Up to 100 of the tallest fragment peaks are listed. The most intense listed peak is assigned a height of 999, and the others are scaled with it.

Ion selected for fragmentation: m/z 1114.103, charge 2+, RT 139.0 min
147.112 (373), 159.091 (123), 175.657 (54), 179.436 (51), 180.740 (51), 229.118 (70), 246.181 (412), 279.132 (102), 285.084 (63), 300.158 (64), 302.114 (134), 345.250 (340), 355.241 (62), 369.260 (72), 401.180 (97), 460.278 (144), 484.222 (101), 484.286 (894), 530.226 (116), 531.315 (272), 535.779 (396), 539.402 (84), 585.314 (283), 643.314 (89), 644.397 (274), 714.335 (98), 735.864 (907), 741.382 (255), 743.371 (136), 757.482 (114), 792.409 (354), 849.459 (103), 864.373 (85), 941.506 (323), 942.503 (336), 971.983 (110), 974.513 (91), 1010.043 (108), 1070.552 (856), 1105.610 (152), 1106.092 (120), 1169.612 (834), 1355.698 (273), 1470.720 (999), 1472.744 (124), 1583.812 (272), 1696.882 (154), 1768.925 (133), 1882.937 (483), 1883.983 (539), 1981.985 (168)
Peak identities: 147.112 = y1+, 246.181 = y2+, 345.250 = y3+, 460.278 = y4+, 531.315 = y5+, 644.397 = y6+, 757.482 = y7+, 369.260 = b3+, 484.286 = b4+, 741.382 = b6+, 941.506 = b8+, 1070.552 = b9+, 535.779 = b9++, 1169.612 = b10+, 585.314 = b10++, 1355.698 = b11+, 1470.720 = b12+, 735.864 = b12++, 1583.812 = b13+, 792.409 = b13++, 1696.882 = b14+, 1882.937 = b16+, 1981.985 = b17+, 1105.610 = p-NH3++, 229.118 = int(VE), 300.158 = int(LAD), 302.114 = int(WD), 401.180 = int(VWD), 530.226 = int(EVWD), 159.091 = immonium W, 942.503 = b8+ iso1
Top candidate: RLVDQETVEVWDILADVVK
Match confidence: almost certain, 99%
Modifications: none | Elemental formula: C100H163N25O32 | Share of listed intensity explained: 82% | Backbone bonds with an ion: 14 of 18 | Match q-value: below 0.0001 | Protein's organism: Bdellovibrio bacteriovorus

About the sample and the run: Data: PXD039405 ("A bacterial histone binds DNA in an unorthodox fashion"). Experimental condition: organism: Bdellovibrio bacteriovorus; material: cells; extract: whole cell extract; method: Q Exactive, HCD, 120 min gradient. The digestion used trypsin. For these spectra the fragmentation method was HCD.